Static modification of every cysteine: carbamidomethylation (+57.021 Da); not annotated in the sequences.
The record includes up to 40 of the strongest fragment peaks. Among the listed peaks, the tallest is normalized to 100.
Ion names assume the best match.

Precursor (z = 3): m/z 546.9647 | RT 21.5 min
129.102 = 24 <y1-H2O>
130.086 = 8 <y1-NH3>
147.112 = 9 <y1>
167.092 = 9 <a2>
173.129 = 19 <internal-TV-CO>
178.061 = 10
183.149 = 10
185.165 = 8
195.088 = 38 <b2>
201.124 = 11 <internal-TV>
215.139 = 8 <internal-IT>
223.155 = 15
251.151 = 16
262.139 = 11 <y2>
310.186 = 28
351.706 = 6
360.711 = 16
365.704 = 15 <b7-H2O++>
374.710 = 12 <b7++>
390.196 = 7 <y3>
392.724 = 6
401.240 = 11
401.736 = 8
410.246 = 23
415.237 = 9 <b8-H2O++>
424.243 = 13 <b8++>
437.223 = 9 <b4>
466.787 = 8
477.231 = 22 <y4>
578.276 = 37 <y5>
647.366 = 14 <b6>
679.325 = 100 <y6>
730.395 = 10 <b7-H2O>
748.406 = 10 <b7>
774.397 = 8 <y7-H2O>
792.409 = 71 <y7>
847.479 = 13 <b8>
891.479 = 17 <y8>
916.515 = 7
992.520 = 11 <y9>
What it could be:
* GHNKPITVLTTSQDK (0.99)
Monoisotopic mass: 1637.8737 Da | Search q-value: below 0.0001 | Order not fixed by the main ion series: G1-H2, N3-K4, P5-I6

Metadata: Material from Nasonia vitripennis was analysed. Protease used: trypsin. Data acquired on Q Exactive HF.